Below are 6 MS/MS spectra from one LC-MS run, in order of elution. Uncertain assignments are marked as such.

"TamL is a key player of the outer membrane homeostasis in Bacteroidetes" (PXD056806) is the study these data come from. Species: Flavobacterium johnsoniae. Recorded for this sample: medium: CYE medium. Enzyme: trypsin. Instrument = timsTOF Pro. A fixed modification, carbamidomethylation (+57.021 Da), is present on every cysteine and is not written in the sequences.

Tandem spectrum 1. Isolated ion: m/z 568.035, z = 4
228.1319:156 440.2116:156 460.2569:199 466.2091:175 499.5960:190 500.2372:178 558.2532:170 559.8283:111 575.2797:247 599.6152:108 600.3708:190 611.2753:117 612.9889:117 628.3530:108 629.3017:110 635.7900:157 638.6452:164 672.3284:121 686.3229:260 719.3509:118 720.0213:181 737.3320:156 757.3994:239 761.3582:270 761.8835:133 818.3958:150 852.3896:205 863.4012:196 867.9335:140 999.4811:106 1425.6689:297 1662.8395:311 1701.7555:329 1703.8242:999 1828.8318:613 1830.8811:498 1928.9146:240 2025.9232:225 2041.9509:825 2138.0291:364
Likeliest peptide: LLNVKDNTTGVDHTWN[+0.9840]GVER
Reliability: 90%
Other contenders: none
Residues the ladder does not order: L2-N3, V4-K5, D6-T8, G10-D12, H13-T14, G17-R20
Identified fragments:
228.1319 156 n/a
440.2116 156 n/a
460.2569 199 y4
466.2091 175 n/a
499.5960 190 n/a
500.2372 178 y8(2+)
558.2532 170 y5-NH3
559.8283 111 n/a
575.2797 247 y5
599.6152 108 n/a
600.3708 190 n/a
611.2753 117 n/a
612.9889 117 n/a
628.3530 108 n/a
629.3017 110 n/a
635.7900 157 y11(2+)
638.6452 164 n/a
672.3284 121 n/a
686.3229 260 y12(2+)
719.3509 118 y19(3+)
720.0213 181 n/a
737.3320 156 n/a
757.3994 239 n/a
761.3582 270 y6
761.8835 133 n/a
818.3958 150 n/a
852.3896 205 n/a
863.4012 196 n/a
867.9335 140 n/a
999.4811 106 y8
1425.6689 297 n/a
1662.8395 311 n/a
1701.7555 329 y15
1703.8242 999 n/a
1828.8318 613 n/a
1830.8811 498 n/a
1928.9146 240 y17
2025.9232 225 y18-NH3
2041.9509 825 n/a
2138.0291 364 y19-H2O

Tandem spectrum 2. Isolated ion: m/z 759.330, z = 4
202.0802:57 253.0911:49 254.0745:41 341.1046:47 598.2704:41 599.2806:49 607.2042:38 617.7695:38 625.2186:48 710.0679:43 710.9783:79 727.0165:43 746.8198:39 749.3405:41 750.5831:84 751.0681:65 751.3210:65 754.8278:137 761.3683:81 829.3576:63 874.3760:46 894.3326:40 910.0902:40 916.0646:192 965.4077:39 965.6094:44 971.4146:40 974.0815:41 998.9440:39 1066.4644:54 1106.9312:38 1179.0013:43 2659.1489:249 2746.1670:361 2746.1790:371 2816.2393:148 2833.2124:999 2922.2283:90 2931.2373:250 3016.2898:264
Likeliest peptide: none found

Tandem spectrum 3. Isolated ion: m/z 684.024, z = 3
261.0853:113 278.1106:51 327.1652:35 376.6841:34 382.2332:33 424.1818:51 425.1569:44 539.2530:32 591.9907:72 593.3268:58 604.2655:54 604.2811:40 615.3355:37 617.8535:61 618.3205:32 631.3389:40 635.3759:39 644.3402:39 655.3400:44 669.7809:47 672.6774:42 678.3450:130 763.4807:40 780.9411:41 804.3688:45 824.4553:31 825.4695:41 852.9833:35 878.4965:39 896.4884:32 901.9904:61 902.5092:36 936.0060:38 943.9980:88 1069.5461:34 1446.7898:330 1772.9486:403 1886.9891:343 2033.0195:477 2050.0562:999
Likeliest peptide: YNS[-18.0106]GSIPDVSGLDKVEFLK
Reliability: 20%
Other contenders: YNSGS[-18.0106]IPDVSGLDKVEFLK (confidence 20%)
Too few site-determining ions to place the modification firmly.
Identified fragments (top candidate):
261.0853 113 b2-NH3
278.1106 51 b2
327.1652 35 int S[-18.0106]GSI
376.6841 34 n/a
382.2332 33 y6(2+)
424.1818 51 n/a
425.1569 44 n/a
539.2530 32 n/a
591.9907 72 n/a
593.3268 58 n/a
604.2655 54 b6
604.2811 40 n/a
615.3355 37 n/a
617.8535 61 y11(2+)
618.3205 32 n/a
631.3389 40 n/a
635.3759 39 y5
644.3402 39 n/a
655.3400 44 n/a
669.7809 47 n/a
672.6774 42 n/a
678.3450 130 parent-NH3(3+)
763.4807 40 y6
780.9411 41 n/a
804.3688 45 n/a
824.4553 31 n/a
825.4695 41 n/a
852.9833 35 n/a
878.4965 39 y7
896.4884 32 n/a
901.9904 61 n/a
902.5092 36 n/a
936.0060 38 n/a
943.9980 88 y18(2+)
1069.5461 34 n/a
1446.7898 330 y13
1772.9486 403 y17
1886.9891 343 y18
2033.0195 477 n/a
2050.0562 999 parent

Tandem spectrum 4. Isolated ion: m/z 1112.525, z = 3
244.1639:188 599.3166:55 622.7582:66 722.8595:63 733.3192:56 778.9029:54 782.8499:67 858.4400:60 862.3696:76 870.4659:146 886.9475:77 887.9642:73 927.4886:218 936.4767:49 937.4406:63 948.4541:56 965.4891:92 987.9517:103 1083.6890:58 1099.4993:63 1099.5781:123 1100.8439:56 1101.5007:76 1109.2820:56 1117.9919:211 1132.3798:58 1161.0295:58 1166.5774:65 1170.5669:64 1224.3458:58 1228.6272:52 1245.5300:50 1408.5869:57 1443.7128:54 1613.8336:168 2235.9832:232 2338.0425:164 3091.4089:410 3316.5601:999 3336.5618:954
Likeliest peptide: HGGDIFSTDQ[+0.9840]WYGVGTGLTNETAGNNDLGIPK
Reliability: 75%
Other contenders: none
Identified fragments:
244.1639 188 y2
599.3166 55 n/a
622.7582 66 n/a
722.8595 63 n/a
733.3192 56 b13(2+)
778.9029 54 y15(2+)
782.8499 67 b14(2+)
858.4400 60 n/a
862.3696 76 n/a
870.4659 146 y8
886.9475 77 n/a
887.9642 73 n/a
927.4886 218 y9
936.4767 49 n/a
937.4406 63 n/a
948.4541 56 n/a
965.4891 92 n/a
987.9517 103 n/a
1083.6890 58 n/a
1099.4993 63 n/a
1099.5781 123 y11
1100.8439 56 n/a
1101.5007 76 n/a
1109.2820 56 n/a
1117.9919 211 n/a
1132.3798 58 n/a
1161.0295 58 n/a
1166.5774 65 n/a
1170.5669 64 n/a
1224.3458 58 n/a
1228.6272 52 y12
1245.5300 50 b11
1408.5869 57 b12
1443.7128 54 y14
1613.8336 168 y16
2235.9832 232 n/a
2338.0425 164 b22
3091.4089 410 n/a
3316.5601 999 n/a
3336.5618 954 n/a

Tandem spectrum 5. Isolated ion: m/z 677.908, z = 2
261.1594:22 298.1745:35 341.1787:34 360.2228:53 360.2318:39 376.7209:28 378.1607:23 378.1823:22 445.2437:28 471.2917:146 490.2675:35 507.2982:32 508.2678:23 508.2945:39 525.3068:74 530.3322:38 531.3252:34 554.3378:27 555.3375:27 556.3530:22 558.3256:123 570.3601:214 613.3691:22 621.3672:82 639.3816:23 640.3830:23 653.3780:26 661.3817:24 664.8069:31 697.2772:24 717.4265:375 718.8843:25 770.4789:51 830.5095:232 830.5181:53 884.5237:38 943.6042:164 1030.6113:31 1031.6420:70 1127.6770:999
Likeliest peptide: INPSLLFVINPK
Reliability: 99%
Other contenders: none
Residues the ladder does not order: I9-K12
Identified fragments:
261.1594 22 int LF
298.1745 35 int PSL
341.1787 34 y3-NH3
360.2228 53 n/a
360.2318 39 n/a
376.7209 28 n/a
378.1607 23 n/a
378.1823 22 n/a
445.2437 28 n/a
471.2917 146 y4
490.2675 35 n/a
507.2982 32 b5-H2O
508.2678 23 b5-NH3
508.2945 39 n/a
525.3068 74 b5
530.3322 38 n/a
531.3252 34 n/a
554.3378 27 n/a
555.3375 27 y10-H2O(2+)
556.3530 22 n/a
558.3256 123 int PSLLF
570.3601 214 y5
613.3691 22 n/a
621.3672 82 y11(2+)
639.3816 23 n/a
640.3830 23 n/a
653.3780 26 n/a
661.3817 24 n/a
664.8069 31 n/a
697.2772 24 n/a
717.4265 375 y6
718.8843 25 n/a
770.4789 51 n/a
830.5095 232 y7
830.5181 53 n/a
884.5237 38 b8
943.6042 164 y8
1030.6113 31 y9
1031.6420 70 n/a
1127.6770 999 y10

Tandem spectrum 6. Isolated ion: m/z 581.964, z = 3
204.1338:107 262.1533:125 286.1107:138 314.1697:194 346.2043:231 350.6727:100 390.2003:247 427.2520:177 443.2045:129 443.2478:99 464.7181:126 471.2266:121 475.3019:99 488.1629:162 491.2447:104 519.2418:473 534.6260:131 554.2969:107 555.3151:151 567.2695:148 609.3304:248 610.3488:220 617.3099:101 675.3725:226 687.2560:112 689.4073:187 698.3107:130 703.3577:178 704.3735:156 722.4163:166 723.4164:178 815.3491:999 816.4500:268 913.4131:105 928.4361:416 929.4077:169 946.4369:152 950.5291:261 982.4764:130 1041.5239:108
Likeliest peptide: ALELFELIDENE[-18.0106]AAGK
Reliability: 30%
Other contenders: ALELFELID[-18.0106]ENEAAGK (confidence 30%); ALELFELIDE[-18.0106]NEAAGK (confidence 30%)
Too few site-determining ions to place the modification firmly.
Identified fragments (top candidate):
204.1338 107 y2
262.1533 125 n/a
286.1107 138 n/a
314.1697 194 b3
346.2043 231 y4
350.6727 100 y7(2+)
390.2003 247 int ELF
427.2520 177 b4
443.2045 129 n/a
443.2478 99 n/a
464.7181 126 y9(2+)
471.2266 121 n/a
475.3019 99 n/a
488.1629 162 n/a
491.2447 104 n/a
519.2418 473 int ELFE
534.6260 131 n/a
554.2969 107 n/a
555.3151 151 n/a
567.2695 148 n/a
609.3304 248 n/a
610.3488 220 n/a
617.3099 101 n/a
675.3725 226 a6
687.2560 112 n/a
689.4073 187 n/a
698.3107 130 n/a
703.3577 178 b6
704.3735 156 n/a
722.4163 166 n/a
723.4164 178 n/a
815.3491 999 y8
816.4500 268 b7
913.4131 105 n/a
928.4361 416 y9
929.4077 169 n/a
946.4369 152 n/a
950.5291 261 n/a
982.4764 130 n/a
1041.5239 108 y10